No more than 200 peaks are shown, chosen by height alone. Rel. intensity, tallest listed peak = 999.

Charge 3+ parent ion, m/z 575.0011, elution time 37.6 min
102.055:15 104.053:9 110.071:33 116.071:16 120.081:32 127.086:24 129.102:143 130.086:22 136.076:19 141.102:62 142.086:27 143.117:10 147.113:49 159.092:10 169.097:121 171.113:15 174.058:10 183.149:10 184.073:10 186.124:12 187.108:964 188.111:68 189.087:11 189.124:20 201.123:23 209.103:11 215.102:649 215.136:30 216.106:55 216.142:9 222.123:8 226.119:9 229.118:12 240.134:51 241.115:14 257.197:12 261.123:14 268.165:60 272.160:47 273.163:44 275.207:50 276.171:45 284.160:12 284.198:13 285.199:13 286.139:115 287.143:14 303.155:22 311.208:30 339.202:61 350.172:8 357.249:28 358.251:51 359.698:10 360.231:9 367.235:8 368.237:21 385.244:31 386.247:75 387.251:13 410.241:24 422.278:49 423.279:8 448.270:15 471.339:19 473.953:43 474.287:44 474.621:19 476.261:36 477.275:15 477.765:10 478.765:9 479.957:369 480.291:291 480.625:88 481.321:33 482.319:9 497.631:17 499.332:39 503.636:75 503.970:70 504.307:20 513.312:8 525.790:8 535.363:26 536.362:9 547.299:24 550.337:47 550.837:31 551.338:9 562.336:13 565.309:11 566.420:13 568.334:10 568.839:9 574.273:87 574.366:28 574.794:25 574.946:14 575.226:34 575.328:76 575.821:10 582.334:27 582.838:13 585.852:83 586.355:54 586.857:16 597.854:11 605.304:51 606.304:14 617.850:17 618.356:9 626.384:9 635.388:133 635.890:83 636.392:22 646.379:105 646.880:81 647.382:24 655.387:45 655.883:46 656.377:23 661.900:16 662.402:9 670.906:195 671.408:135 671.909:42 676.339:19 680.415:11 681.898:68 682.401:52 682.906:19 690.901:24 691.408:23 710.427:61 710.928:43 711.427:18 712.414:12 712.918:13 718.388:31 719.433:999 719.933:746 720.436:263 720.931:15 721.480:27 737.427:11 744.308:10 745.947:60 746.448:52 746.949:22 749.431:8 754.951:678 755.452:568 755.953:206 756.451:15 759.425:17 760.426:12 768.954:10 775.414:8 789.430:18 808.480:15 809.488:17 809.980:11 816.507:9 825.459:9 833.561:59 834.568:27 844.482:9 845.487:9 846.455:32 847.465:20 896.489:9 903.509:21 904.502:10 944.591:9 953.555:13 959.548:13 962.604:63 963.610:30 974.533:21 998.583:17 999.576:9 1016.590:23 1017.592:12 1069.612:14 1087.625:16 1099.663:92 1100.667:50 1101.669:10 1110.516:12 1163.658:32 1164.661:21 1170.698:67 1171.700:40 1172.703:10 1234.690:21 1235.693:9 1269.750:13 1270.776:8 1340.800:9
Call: DVAPAVAHEIGKIFKK [0.99]
Calculated monoisotopic mass: 1721.9828 Da | Precursor mass error: -0.8 ppm | Explained intensity: 77% | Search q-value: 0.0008 | From protein: Uncharacterized protein LOC103521603 (LOC103521603, A0A1S3DN85) | Taxon: Diaphorina citri | Order not fixed by the main ion series: D1-V2, I10-K12
Fragment annotation:
- 147.113: y(1)+
- 275.207: y(2)+
- 422.278: y(3)+
- 535.363: y(4)+
- 833.561: y(7)+
- 962.604: y(8)+
- 1099.663: y(9)+
- 550.337: y(9)++
- 1170.698: y(10)+
- 585.852: y(10)++
- 635.388: y(11)++
- 1340.800: y(12)+
- 670.906: y(12)++
- 719.433: y(13)++
- 479.957: y(13)+++
- 754.951: y(14)++
- 503.636: y(14)+++
- 215.102: b(2)+
- 286.139: b(3)+
- 129.102: y(1)-H2O+
- 130.086: y(1)-NH3+
- 257.197: y(2)-H2O+
- 944.591: y(8)-H2O+
- 626.384: y(11)-H2O++
- 661.900: y(12)-H2O++
- 710.427: y(13)-H2O++
- 745.947: y(14)-H2O++
- 187.108: a(2)+
- 141.102: internal-AP-CO
- 143.117: internal-VA-CO
- 169.097: internal-AP
- 171.113: internal-VA
- 186.124: internal-GK
- 209.103: internal-AH
- 240.134: internal-APA
- 268.165: internal-VAP
- 276.171: internal-FK
- 339.202: internal-VAPA
- 476.261: internal-PAVAH
- 605.304: internal-PAVAHE
- 102.055: immonium E
- 110.071: immonium H
- 120.081: immonium F
- 188.111: a(2)+ M+1
- 216.106: b(2)+ M+1
- 287.143: b(3)+ M+1
- 423.279: y(3)+ M+1
- 480.291: y(13)+++ M+1
- 480.625: y(13)+++ M+2
- 503.970: y(14)+++ M+1
- 504.307: y(14)+++ M+2
- 536.362: y(4)+ M+1
- 550.837: y(9)++ M+1
- 551.338: y(9)++ M+2
- 586.355: y(10)++ M+1
- 586.857: y(10)++ M+2
- 606.304: internal-PAVAHE M+1
- 635.890: y(11)++ M+1
- 636.392: y(11)++ M+2
- 662.402: y(12)-H2O++ M+1
- 671.408: y(12)++ M+1
- 671.909: y(12)++ M+2
- 710.928: y(13)-H2O++ M+1
- 711.427: y(13)-H2O++ M+2
- 719.933: y(13)++ M+1
- 720.436: y(13)++ M+2
- 746.448: y(14)-H2O++ M+1
- 746.949: y(14)-H2O++ M+2
- 755.452: y(14)++ M+1
- 755.953: y(14)++ M+2
- 756.451: y(14)++ M+3
- 834.568: y(7)+ M+1
- 963.610: y(8)+ M+1
- 1100.667: y(9)+ M+1
- 1101.669: y(9)+ M+2
- 1171.700: y(10)+ M+1
- 1172.703: y(10)+ M+2

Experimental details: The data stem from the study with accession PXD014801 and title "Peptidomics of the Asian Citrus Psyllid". Species: Diaphorina citri. Peptides extracted with phenol, chloroform/methanol or TCA/acetone methods, separated by centrifugal ultrafiltration, desalted, and analysed by high-resolution LC-MS/MS on an Orbitrap Fusion Lumos. Sample preparation did not include digestion with a protease. These spectra were measured on Orbitrap Fusion Lumos.